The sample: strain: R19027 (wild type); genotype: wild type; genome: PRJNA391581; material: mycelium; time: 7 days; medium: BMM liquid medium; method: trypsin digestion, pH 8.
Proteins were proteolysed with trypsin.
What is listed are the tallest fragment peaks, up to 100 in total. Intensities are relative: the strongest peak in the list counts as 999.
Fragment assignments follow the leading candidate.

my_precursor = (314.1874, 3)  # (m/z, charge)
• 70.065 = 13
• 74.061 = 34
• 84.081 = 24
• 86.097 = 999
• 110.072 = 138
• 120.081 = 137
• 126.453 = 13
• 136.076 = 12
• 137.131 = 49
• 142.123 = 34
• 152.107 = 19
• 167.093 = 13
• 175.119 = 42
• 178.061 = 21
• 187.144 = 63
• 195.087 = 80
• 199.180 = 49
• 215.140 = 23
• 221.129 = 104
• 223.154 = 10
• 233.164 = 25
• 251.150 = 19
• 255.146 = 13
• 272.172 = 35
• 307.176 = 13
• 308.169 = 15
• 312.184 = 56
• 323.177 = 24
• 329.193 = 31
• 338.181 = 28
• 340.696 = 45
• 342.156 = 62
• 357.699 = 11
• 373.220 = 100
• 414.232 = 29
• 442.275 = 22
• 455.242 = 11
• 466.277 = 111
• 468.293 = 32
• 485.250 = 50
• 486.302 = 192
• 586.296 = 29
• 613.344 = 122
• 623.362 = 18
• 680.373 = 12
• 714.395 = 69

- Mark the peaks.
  [(175.119, "y1 +R"), (272.172, "y2 +P"), (373.220, "y3 +T"), (486.302, "y4 +L"), (623.362, "y5 +H"), (312.184, "y5 2+"), (340.696, "y6 2+ +G"), (414.232, "y7 2+ +F"), (455.242, "b4"), (255.146, "y2-NH3"), (468.293, "y4-H2O"), (233.164, "a2"), (167.093, "int(GH-CO)"), (187.144, "int(LT-CO)"), (195.087, "int(GH)"), (215.140, "int(LT)"), (223.154, "int(HL-CO)"), (251.150, "int(HL)"), (308.169, "int(GHL)"), (342.156, "int(FGH)"), (70.065, "immonium P"), (74.061, "immonium T"), (86.097, "immonium L/I"), (110.072, "immonium H"), (120.081, "immonium F")]

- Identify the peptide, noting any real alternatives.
  LFGHLTPR
Certainty: good
Alternatives: -

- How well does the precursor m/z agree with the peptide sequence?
  With a calculated m/z of 314.1836, the error comes to +12.0 ppm.

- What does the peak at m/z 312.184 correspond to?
  The peak at m/z 312.184 comes from y5 2+, that is, the last 5 residues (HLTPR), charge 2+.

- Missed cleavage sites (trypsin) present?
  None present.

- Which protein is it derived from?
  PDE1 protein (SMACR_05304, A0A8S8ZY32), residues 389 to 396.